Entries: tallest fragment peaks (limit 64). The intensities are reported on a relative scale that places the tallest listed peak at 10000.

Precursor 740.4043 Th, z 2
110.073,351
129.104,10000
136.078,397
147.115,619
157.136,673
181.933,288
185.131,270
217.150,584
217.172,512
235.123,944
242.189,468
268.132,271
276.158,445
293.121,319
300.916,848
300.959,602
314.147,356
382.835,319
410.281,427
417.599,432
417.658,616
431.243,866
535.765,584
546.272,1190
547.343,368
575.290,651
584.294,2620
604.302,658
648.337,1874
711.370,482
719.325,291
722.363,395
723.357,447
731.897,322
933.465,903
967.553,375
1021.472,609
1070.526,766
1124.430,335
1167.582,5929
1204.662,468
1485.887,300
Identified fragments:
147.12  y(1)
276.16  y(2)
604.30  y(5)
719.33  y(6)
933.47  y(8)
1070.53  y(9)
535.77  y(9)(2+)
1167.58  y(10)
584.29  y(10)(2+)
648.34  y(11)(2+)
185.13  b(2)
410.28  b(4)
547.34  b(5)
129.10  y(1)-H2O
575.29  y(10)-H2O(2+)
157.14  a(2)
731.90  prec-NH3(2+)
235.12  internal PH
242.19  internal LK
110.07  imm. H
Best candidate: ALKPHTLDAEQEK
Estimated confidence: 99%
Elemental formula: C64H106N18O22; Error: +14.3 ppm; Explained intensity: 73%; Bond coverage: 8 of 12; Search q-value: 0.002; Source protein: Oligopeptidase F (pepF, A0A9Q3XUF3); Residues: 143-155; Observed mass: 1478.794 Da

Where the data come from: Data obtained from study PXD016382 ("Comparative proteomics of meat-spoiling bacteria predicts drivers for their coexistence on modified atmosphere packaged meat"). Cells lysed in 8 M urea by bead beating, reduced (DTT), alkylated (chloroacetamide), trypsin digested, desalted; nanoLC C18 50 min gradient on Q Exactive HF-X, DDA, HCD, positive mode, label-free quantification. Sample conditions: material: bacterial cells; medium: meat simulation medium; time: exponential growth phase. Proteins were subjected to digestion with trypsin. Measured on Q Exactive HF-X (HCD).